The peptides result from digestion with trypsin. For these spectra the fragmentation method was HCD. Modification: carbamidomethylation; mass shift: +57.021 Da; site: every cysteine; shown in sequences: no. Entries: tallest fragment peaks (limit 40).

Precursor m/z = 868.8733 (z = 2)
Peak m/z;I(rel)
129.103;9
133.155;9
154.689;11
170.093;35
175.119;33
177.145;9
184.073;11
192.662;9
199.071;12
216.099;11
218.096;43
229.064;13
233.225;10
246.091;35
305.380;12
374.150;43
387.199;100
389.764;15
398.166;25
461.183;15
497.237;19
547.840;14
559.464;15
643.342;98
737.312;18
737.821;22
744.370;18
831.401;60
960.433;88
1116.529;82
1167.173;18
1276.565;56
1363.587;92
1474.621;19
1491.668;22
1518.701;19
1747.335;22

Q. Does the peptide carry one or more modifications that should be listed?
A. No, nothing to report.

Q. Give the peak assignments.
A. 387.199 y3 | 1363.587 y12 | 960.433 y8 | 1116.529 y10 | 831.401 y7 | 1276.565 y11 | 374.150 b3 | 218.096 a2 | 246.091 b2 | 175.119 y1 | 737.821 y13-17(2+) | 1491.668 y13 | 1474.621 y13-17 | 744.370 y6 | 461.183 b4 | 229.064 b2-17 | 216.099 int QS

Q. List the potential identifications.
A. {"NMQSCGVESTQQPDR": 0.99}

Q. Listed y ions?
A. y1, y3, y6, y7, y8, y10, y11, y12 and y13.